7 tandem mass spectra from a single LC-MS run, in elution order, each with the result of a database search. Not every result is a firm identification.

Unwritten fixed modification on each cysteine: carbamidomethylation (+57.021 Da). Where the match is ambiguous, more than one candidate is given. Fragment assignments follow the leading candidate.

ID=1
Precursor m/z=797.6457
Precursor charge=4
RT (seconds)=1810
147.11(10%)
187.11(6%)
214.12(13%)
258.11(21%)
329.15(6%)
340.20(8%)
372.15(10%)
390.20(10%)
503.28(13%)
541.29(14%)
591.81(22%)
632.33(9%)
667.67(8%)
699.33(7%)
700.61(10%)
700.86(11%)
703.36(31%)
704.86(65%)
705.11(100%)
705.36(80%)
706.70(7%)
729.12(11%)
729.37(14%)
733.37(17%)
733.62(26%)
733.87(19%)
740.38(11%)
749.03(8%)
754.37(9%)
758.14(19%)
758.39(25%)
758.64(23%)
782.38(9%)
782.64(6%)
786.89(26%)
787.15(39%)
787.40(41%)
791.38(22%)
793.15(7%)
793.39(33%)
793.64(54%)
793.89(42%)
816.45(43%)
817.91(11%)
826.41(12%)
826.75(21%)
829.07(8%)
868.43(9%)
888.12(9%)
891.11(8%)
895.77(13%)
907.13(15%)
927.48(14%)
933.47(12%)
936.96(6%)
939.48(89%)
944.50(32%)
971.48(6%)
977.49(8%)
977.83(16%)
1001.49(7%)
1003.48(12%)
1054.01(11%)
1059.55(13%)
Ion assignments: 147.11 [y1 +K] | 390.20 [y3 +NE] | 503.28 [y4 +L] | 632.33 [y5 +E] | 703.36 [y6 +A] | 816.45 [y7 +L] | 944.50 [y8 +Q] | 541.29 [y9^2 +H] | 591.81 [y10^2 +T] | 1059.55 [y19^2] | 706.70 [y19^3] | 740.38 [y20^3 +T] | 826.41 [y22^3 +EE] | 888.12 [y24^3 +GK] | 907.13 [y25^3 +G] | 939.48 [y26^3 +P] | 704.86 [y26^4] | 977.49 [y27^3 +N] | 733.37 [y27^4] | 758.14 [y28^4 +V] | 258.11 [b2 +[Carbamyl]-DV] | 372.15 [b3 +N] | 1003.48 [b19^2] | 1054.01 [b20^2 +T] | 791.38 [b22^3 +HQ] | 829.07 [b23^3 +L] | 895.77 [b25^3 +AE] | 933.47 [b26^3 +L] | 971.48 [b27^3 +N] | 927.48 [y8-17] | 793.15 [p-18^4] | 793.39 [p-17^4] | 340.20 [internal PGGK] | 705.11 [y26^4 13C] | 705.36 [y26^4 13C2] | 733.62 [y27^4 13C] | 733.87 [y27^4 13C2] | 758.39 [y28^4 13C] | 758.64 [y28^4 13C2] | 793.64 [p-17^4 13C] | 793.89 [p-17^4 13C2] | 826.75 [y22^3 13C] | 977.83 [y27^3 13C]
Best match: [Carbamyl]-DVNPGGKEETPGQRPAVTETHQLAELNEK 0.85
Precursor error: -0.1 ppm; From protein: Serine/arginine repetitive matrix protein 2 (SRRM2, Q9UQ35); Species: Homo sapiens; Stretches of unproven order: G6-K7, P11-E19

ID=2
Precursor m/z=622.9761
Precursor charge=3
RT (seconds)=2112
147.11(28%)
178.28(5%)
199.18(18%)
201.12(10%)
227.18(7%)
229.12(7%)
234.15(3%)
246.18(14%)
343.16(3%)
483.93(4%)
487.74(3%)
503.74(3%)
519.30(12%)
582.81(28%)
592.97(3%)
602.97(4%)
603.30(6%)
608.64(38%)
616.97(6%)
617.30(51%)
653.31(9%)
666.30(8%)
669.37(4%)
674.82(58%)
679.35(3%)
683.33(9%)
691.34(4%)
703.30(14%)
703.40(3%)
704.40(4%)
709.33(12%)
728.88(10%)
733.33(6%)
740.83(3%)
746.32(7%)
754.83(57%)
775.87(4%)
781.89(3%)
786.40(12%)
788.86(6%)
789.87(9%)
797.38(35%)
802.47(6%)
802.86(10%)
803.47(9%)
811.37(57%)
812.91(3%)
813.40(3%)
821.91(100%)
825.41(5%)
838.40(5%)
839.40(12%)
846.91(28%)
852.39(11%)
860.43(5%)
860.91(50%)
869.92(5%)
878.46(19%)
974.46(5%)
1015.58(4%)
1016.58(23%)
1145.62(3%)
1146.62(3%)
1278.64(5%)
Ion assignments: 147.11 [y1 +K] | 246.18 [y2 +V] | 519.30 [y4 +CL] | 691.34 [y6 +GD] | 582.81 [y10^2] | 703.30 [b6] | 503.74 [b8^2 +FR] | 617.30 [b11^2 +GLG] | 674.82 [b12^2 +D] | 754.83 [b13^2 +C] | 811.37 [b14^2 +L] | 860.91 [b15^2 +V] | 860.43 [y15-17^2] | 666.30 [b12-17^2] | 746.32 [b13-17^2] | 802.86 [b14-17^2] | 852.39 [b15-17^2] | 616.97 [p-18^3] | 343.16 [internal GLGD]
Best match: [Carbamyl]-SGTEREFRGLGDCLVK 0.80

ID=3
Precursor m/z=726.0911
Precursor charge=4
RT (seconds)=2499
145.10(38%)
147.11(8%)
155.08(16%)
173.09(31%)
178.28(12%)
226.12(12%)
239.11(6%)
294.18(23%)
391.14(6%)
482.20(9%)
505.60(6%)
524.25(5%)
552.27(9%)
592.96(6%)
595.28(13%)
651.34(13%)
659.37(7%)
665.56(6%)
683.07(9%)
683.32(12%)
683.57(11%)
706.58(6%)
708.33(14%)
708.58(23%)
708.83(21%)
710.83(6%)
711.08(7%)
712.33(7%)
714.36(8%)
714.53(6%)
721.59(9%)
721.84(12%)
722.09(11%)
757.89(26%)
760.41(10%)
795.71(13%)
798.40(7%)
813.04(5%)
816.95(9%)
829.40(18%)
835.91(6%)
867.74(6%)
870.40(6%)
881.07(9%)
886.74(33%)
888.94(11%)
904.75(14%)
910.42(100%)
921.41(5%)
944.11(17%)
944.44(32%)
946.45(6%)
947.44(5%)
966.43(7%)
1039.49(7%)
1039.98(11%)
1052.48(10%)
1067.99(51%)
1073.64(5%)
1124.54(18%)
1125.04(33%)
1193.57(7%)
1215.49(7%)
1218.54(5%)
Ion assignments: 147.11 [y1 +K] | 294.18 [y2 +F] | 552.27 [y4 +EE] | 651.34 [y5 +V] | 798.40 [y6 +F] | 757.89 [y12^2] | 505.60 [y12^3] | 888.94 [y14^2 +FD] | 592.96 [y14^3] | 946.45 [y15^2 +D] | 1039.49 [y17^2 +GE] | 1067.99 [y18^2 +G] | 712.33 [y18^3] | 1124.54 [y19^2 +L] | 795.71 [y20^3 +H] | 829.40 [y21^3 +T] | 867.74 [y22^3 +D] | 886.74 [y23^3 +G] | 910.42 [y24^3 +A] | 683.07 [y24^4] | 944.11 [y25^3 +T] | 708.33 [y25^4] | 173.09 [b2 +AT] | 1052.48 [b20^2] | 155.08 [b2-18] | 226.12 [b3-18] | 145.10 [a2] | 721.59 [p-18^4] | 721.84 [p-17^4] | 239.11 [internal TH] | 683.32 [y24^4 13C] | 683.57 [y24^4 13C2] | 708.58 [y25^4 13C] | 708.83 [y25^4 13C2] | 722.09 [p-17^4 13C] | 944.44 [y25^3 13C] | 1039.98 [y17^2 13C] | 1125.04 [y19^2 13C]
Best match: ATAGDTHLGGEDFDNRLVN[Ammonia-loss]HFVEEFK 0.35; alternatively ATAGDTHLGGEDFDN[Ammonia-loss]RLVNHFVEEFK 0.35
The doubt is over which residue is modified.

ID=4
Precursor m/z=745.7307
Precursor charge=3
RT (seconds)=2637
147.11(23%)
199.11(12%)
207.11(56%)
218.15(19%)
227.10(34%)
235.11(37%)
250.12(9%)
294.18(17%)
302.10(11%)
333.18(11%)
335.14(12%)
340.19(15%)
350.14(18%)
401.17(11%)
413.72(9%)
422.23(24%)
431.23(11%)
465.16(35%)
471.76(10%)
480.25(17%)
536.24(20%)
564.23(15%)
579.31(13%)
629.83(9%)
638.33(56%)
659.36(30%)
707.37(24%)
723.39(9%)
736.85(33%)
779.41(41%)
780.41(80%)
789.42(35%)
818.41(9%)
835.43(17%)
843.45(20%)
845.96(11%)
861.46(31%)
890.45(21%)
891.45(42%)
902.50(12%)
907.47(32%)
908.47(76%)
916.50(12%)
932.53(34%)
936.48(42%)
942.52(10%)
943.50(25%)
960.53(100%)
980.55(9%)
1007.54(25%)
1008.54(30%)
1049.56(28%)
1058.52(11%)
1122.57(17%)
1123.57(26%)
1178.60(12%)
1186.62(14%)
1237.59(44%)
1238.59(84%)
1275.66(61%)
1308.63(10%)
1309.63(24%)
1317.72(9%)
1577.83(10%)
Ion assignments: 147.11 [y1 +K] | 218.15 [y2 +A] | 333.18 [y3 +D] | 480.25 [y4 +F] | 579.31 [y5 +V] | 707.37 [y6 +Q] | 835.43 [y7 +Q] | 936.48 [y8 +T] | 1049.56 [y9 +L] | 1178.60 [y10 +E] | 1275.66 [y11 +P] | 638.33 [y11^2] | 861.46 [b7] | 431.23 [b7^2] | 960.53 [b8 +V] | 1186.62 [b10 +PE] | 818.41 [y7-17] | 843.45 [b7-18] | 422.23 [b7-18^2] | 942.52 [b8-18] | 943.50 [b8-17] | 471.76 [b8-18^2] | 932.53 [a8] | 340.19 [internal PEL]
Best match: QQYRALTVPELTQQVFDAK 0.99
Precursor error: +0.3 ppm; From protein: Tubulin beta chain (TUBB, P07437); Species: Homo sapiens; Cleavage: one end was not made by the enzyme; Stretches of unproven order: Q1-T7

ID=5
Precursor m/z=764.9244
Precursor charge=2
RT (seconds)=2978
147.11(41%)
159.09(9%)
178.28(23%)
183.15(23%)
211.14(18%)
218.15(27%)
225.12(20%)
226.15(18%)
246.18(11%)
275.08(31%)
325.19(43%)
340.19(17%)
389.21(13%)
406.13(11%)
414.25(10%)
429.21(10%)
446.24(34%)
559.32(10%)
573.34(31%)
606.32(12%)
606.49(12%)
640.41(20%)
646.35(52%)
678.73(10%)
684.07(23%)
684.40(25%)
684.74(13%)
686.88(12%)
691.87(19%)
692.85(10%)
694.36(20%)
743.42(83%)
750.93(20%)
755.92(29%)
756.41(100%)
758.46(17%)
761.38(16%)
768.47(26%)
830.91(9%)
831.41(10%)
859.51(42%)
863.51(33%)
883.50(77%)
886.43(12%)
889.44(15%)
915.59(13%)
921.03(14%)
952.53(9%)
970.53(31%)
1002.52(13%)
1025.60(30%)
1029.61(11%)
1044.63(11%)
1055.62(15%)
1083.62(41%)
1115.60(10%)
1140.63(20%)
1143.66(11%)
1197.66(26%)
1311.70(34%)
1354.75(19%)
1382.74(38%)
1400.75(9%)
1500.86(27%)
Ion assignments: 147.11 [y1 +K] | 218.15 [y2 +A] | 389.21 [y4 +GN] | 446.24 [y5 +G] | 559.32 [y6 +L] | 646.35 [y7 +S] | 761.38 [y8 +D] | 889.44 [y9 +Q] | 1002.52 [y10 +L] | 1115.60 [y11 +L] | 686.88 [y13^2 +TR] | 414.25 [b3 +[Carbamyl]-LTR] | 640.41 [b5 +LL] | 768.47 [b6 +Q] | 883.50 [b7 +D] | 970.53 [b8 +S] | 1083.62 [b9 +L] | 1140.63 [b10 +G] | 1197.66 [b11 +G] | 1311.70 [b12 +N] | 1382.74 [b13 +A] | 691.87 [b13^2] | 429.21 [y5-17] | 1354.75 [y13-18] | 952.53 [b8-18] | 1055.62 [a9] | 755.92 [p-18^2] | 756.41 [p-17^2]
Best match: [Carbamyl]-LTRLLQDSLGGNAK 0.80

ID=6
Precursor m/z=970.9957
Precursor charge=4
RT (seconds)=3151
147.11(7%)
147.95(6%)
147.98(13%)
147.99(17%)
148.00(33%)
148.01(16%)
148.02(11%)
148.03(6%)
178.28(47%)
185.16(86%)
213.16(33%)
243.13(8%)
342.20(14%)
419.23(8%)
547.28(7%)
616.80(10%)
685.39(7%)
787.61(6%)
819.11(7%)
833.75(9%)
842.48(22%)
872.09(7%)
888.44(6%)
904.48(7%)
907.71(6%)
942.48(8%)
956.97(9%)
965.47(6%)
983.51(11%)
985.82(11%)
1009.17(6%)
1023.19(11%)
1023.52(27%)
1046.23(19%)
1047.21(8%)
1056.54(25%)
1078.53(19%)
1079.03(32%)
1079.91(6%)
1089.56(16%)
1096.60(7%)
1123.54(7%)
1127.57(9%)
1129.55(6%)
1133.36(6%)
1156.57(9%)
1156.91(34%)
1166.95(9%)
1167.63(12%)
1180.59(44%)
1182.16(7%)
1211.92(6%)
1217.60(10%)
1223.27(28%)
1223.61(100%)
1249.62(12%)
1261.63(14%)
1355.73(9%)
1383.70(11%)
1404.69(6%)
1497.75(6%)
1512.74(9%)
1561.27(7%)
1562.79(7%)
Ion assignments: 147.11 [y1 +K] | 419.23 [y4 +SGQ] | 547.28 [y5 +Q] | 1078.53 [y19^2] | 1249.62 [y22^2 +ARD] | 942.48 [y25^3 +VLD] | 1023.19 [y27^3 +LE] | 1127.57 [y30^3 +DVV] | 1156.57 [y31^3 +S] | 1223.27 [y33^3 +EA] | 213.16 [b2 +VI] | 342.20 [b3 +E] | 1561.27 [b28^2] | 1404.69 [y25-17^2] | 185.16 [a2] | 1023.52 [y27^3 13C] | 1079.03 [y19^2 13C] | 1156.91 [y31^3 13C] | 1223.61 [y33^3 13C]
Best match: VIEASDVVLEVLDARDPLGCRCPQVEEAIVQSGQK via the M+1 peak 0.90
From protein: Guanine nucleotide-binding protein-like 3 (GNL3, Q9BVP2); Species: Homo sapiens; Stretches of unproven order: V1-I2, D6-V8, L9-E10, V11-D13, A14-D16, P17-A28, I29-V30, S32-Q34

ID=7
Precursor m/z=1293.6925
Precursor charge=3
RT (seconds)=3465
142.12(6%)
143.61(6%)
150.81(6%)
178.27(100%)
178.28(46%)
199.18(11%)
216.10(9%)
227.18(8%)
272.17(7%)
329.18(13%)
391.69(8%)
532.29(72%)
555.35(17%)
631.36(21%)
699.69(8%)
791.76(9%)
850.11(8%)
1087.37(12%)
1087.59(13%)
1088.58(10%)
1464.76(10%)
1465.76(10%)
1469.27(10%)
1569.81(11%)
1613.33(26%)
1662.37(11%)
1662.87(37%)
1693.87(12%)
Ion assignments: 272.17 [y2 +PR] | 532.29 [y4 +PY] | 631.36 [y5 +V] | 1087.59 [y9] | 1464.76 [y12 +TEF] | 1569.81 [y28^2] | 1613.33 [y29^2 +S] | 1662.87 [y30^2 +V] | 227.18 [b2 +LI] | 555.35 [b5 +SQI] | 199.18 [a2] | 216.10 [internal SQ] | 329.18 [internal ISQ] | 1465.76 [y12 13C]
Best match: LISQIVSSITASLRFDGALN[Deamidated]VDLTEFQTNLVPYPR 0.40; alternatively LISQIVSSITASLRFDGALNVDLTEFQTN[Deamidated]LVPYPR 0.30; alternatively LISQIVSSITASLRFDGALNVDLTEFQ[Deamidated]TNLVPYPR 0.10
The doubt is over which residue is modified.

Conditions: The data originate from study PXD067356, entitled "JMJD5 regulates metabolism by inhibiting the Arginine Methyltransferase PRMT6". The study covers Homo sapiens and Mus musculus. PAC digest on HILIC beads (KingFisher) with trypsin; nanoLC on 25 cm Aurora C18 column, 70 min gradient; Orbitrap Fusion Lumos, DIA mode (45 windows). Sample details: genotype: JMJD5 catalytically dead mutant. Enzymatic digestion was performed using trypsin. For these measurements the instrument was Orbitrap Fusion Lumos and fragmentation was done by HCD.